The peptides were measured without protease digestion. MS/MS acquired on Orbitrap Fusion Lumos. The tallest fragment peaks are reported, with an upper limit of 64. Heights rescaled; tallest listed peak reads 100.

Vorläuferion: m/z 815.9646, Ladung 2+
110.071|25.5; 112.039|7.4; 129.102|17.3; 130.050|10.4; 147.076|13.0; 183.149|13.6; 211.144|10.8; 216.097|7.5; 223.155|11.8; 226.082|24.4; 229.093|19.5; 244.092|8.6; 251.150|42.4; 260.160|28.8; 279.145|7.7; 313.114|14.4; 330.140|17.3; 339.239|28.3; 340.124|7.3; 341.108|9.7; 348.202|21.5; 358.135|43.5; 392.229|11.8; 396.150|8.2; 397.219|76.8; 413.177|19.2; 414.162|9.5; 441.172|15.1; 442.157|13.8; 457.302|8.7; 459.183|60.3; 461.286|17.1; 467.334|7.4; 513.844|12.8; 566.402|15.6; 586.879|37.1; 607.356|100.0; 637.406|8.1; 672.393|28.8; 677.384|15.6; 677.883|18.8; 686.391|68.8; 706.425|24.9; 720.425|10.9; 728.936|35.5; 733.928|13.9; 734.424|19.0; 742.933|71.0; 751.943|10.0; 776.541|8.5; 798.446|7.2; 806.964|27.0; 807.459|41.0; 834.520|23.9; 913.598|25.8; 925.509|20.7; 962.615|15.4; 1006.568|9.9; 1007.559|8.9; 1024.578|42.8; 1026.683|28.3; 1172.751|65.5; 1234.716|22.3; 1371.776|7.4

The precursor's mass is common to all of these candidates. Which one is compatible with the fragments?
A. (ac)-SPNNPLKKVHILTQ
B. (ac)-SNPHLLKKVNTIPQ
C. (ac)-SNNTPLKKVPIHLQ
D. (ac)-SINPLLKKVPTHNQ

C

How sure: 0.99
Peak labels: y1 147.08, y2 260.16, y3 397.22, y5 607.36, y6 706.43, y7 834.52, y8 962.62, y10 1172.75, y10^2 586.88, y11^2 637.41, b1 130.05, b2 244.09, b3 358.14, b4 459.18, b8 925.51, b9 1024.58, b11 1234.72, b12 1371.78, b12^2 686.39, b13^2 742.93, b2-18 226.08, b3-18 340.12, b3-17 341.11, b4-18 441.17, b4-17 442.16, b9-18 1006.57, b9-17 1007.56, b12-18^2 677.38, b12-17^2 677.88, b13-18^2 733.93, b13-17^2 734.42, a2 216.10, a3 330.14, p-18^2 806.96, p-17^2 807.46, internal PL-28 183.15, internal PL 211.14, internal IH-28 223.16, internal NN 229.09, internal IH 251.15, internal PLK 339.24, internal PIH 348.20, internal PIHL 461.29, internal PLKK 467.33, internal PLKKV 566.40, Imm-H 110.07